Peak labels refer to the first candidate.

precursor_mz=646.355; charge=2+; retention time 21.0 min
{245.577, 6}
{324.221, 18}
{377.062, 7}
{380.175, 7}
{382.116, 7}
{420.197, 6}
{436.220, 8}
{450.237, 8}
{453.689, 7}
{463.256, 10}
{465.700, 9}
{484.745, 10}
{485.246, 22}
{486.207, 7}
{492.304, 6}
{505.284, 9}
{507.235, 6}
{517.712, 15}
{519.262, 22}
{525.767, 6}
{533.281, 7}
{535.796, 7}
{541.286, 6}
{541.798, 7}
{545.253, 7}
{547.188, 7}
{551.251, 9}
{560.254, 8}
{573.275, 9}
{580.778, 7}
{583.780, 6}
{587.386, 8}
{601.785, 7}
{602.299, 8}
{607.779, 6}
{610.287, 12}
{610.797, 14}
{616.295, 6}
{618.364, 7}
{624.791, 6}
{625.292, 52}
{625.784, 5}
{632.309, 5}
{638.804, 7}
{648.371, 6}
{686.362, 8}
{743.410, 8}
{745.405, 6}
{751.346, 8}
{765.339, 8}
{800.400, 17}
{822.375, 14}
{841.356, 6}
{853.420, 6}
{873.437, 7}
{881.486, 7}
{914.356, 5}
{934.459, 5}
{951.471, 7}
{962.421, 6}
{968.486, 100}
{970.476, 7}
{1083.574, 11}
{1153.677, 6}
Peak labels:
y4: 450.237
y6 +HV: 686.362
y7 +N: 800.400
y8++ +A: 436.220
y9 +P: 968.486
y9++: 484.745
y10++ +L: 541.286
b3 +PLL: 324.221
b5 +PA: 492.304
b7 +NH: 743.410
y8-H2O: 853.420
y9-NH3: 951.471
b9-H2O++: 463.256
int. PANH: 420.197
int. PANHV: 519.262
Shortlist:
1) PLLPANHVTMAK [0.99]
Theoretical neutral mass: 1290.7118 Da
Matched intensity: 36%
Backbone bonds with an ion: 7 of 11
Termini: one end was not made by the enzyme
Residues the ladder does not order: P1-L2, T9-K12

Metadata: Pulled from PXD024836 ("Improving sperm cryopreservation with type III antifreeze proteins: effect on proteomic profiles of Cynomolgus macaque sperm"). Conditions of this sample: organism: Macaca fascicularis; material: sperm. The protease used was trypsin. Data acquired on timsTOF Pro.